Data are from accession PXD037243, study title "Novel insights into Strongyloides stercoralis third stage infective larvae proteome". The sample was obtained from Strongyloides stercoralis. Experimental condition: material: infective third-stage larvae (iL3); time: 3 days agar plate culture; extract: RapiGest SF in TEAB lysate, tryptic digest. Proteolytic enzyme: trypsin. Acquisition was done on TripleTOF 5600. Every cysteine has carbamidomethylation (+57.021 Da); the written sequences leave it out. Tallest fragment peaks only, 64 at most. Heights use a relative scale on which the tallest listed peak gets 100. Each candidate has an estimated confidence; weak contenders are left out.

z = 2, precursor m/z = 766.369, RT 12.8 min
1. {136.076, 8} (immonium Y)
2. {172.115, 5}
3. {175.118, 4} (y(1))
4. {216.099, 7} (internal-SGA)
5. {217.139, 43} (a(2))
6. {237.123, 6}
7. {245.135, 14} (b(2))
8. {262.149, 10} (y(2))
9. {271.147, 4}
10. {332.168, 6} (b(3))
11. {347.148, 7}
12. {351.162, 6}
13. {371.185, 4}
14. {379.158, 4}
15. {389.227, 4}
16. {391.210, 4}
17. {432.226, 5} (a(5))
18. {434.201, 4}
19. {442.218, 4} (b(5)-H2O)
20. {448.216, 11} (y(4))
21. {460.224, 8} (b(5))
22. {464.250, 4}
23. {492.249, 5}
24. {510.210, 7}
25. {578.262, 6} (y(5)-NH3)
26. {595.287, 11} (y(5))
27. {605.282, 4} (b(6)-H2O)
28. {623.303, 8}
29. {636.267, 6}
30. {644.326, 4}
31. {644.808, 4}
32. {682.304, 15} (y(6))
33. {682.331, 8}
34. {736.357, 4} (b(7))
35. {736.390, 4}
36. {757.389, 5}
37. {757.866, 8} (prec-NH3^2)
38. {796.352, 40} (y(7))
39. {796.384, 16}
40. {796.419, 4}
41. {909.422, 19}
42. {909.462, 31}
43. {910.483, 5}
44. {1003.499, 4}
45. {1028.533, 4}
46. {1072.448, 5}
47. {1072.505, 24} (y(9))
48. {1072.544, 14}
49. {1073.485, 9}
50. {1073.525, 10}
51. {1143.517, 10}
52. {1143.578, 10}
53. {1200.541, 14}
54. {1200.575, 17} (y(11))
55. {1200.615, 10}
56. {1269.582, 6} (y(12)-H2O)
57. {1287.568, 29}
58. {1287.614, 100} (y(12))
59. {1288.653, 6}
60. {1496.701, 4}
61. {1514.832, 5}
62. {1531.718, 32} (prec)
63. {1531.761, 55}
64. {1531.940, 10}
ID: MISGAYLNSFGESR 99%
Modified residues: none
Formula: C66H102N18O22S
Bonds covered: 9 of 13
Protein match: methylmalonyl-CoA mutase (A0A0K0EKK3)
Neutral mass: 1530.723 Da